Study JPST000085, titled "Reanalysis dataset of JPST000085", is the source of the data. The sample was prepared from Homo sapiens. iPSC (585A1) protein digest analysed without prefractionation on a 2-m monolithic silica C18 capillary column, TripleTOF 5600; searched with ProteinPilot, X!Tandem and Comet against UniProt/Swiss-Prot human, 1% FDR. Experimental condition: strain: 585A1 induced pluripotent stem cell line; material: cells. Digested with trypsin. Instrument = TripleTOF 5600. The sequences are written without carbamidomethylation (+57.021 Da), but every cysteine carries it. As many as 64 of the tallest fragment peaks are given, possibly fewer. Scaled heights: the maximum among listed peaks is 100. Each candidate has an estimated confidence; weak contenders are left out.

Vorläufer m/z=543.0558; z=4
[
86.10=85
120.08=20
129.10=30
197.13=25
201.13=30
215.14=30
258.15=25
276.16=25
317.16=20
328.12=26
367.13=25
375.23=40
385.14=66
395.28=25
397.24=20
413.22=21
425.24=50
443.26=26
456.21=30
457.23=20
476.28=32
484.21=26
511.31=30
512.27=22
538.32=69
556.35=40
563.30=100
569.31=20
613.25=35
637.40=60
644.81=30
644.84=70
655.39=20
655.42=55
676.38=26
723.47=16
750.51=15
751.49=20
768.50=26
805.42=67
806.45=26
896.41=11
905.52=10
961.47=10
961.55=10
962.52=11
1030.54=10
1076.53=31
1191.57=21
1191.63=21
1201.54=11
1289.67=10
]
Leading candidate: ELSLLVLLPDDGVELSTVEK (99%)
Formula: C97H165N21O34
Theoretical neutral mass: 2168.1828 Da
Explained intensity: 44%
Taxon: Homo sapiens
Measured neutral mass: 2168.194 Da
Stretches of unproven order: E1-L4, L5-V6, D11-V13, V18-K20
Assigned peaks: 563.30 y5+, 86.10 imm. L/I, 538.32 b5-H2O+, 805.42 y7+, 637.40 b6-H2O+, 425.24 b4-H2O+, 375.23 y3+, 476.28 y4+, 1076.53 y10+, 644.81 y12++, 129.10 y1-H2O+, 676.38 y6+, 443.26 b4+, 258.15 y2-H2O+, 1191.57 y11+, 655.39 b6+